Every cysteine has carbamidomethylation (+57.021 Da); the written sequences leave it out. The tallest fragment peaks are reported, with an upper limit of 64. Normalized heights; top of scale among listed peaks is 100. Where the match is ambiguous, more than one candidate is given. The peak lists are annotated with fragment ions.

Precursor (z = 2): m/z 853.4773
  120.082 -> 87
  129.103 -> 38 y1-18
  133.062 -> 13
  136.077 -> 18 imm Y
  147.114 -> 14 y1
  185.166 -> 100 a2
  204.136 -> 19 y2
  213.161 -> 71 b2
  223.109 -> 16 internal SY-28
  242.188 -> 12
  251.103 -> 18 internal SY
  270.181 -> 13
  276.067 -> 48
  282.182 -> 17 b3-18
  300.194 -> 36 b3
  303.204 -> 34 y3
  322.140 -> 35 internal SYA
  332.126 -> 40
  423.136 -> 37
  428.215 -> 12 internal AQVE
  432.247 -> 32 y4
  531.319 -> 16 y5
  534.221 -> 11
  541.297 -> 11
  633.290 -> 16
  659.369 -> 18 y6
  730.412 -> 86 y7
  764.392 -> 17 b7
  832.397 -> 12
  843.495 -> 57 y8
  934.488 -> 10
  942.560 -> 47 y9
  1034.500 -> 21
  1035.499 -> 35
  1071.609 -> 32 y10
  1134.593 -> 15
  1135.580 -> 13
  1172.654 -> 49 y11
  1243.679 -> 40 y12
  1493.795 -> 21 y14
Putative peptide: LVSYATEVIAQVEVGK
Estimated confidence: 99%
PTMs: none
Chemical formula: C77H128N18O25
Mass error: +6.0 ppm
Matched intensity: 68%
Backbone bonds with an ion: 14 of 15
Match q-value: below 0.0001
Residues whose order the peaks leave open: L1-V2

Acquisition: Sample species: Arabidopsis thaliana. The sample: strain: Col-0; genotype: wild type; material: seedlings (cotyledons); treatment: lincomycin; time: 6 days after sowing; extract: soluble protein fraction. Digest: trypsin. Which instrument? Q Exactive.